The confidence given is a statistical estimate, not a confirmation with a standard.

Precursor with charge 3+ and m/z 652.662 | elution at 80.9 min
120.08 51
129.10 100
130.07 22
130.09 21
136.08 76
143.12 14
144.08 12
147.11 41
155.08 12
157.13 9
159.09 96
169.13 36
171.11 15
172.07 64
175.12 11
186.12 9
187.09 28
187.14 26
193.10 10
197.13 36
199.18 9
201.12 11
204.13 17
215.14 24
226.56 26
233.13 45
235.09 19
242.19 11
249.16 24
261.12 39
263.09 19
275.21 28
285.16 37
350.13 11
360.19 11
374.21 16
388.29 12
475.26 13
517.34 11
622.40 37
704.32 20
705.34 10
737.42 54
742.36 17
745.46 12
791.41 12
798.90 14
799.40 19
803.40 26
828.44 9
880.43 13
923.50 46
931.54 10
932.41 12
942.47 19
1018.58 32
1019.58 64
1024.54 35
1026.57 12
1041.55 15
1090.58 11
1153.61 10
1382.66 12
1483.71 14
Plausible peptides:
#1 VPYLTNDETWDSFLKK | 99%
Mods: none | Molecular formula: C91H134N20O28 | Backbone bonds with an ion: 12 of 15 | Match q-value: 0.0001 | Protein match: Carbohydrate ABC transporter substrate-binding protein, CUT1 family (Ferpe_1601, H9UDR7) | Residues: 154-169 | Protein's organism: Fervidobacterium pennivorans | Neutral mass: 1954.964 Da | Order not fixed by the main ion series: V1-P2, N6-D7, S12-F13
Peak annotations:
mz,ion
120.08,F immonium
129.10,y1-H2O
130.09,y1-NH3
136.08,Y immonium
147.11,y1
159.09,W immonium
169.13,a2
187.14,internal LT-CO
197.13,b2
215.14,internal LT
233.13,internal PY-CO
242.19,internal LK
261.12,internal PY
275.21,y2
350.13,internal DSF
360.19,b3
374.21,internal PYL
388.29,y3
475.26,internal PYLT
622.40,y5
704.32,internal PYLTND
737.42,y6
742.36,y12^2
798.90,y13^2
799.40,y13^2 M+1
803.40,b7
880.43,y14^2
923.50,y7
1024.54,y8
1382.66,y11
1483.71,y12

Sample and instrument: The sample originates from Fervidobacterium pennivorans DSM 9078. The sample: strain: DSM 9078; genome: CP003260. The peptides result from digestion with trypsin. MS instrument: Orbitrap Exploris 480.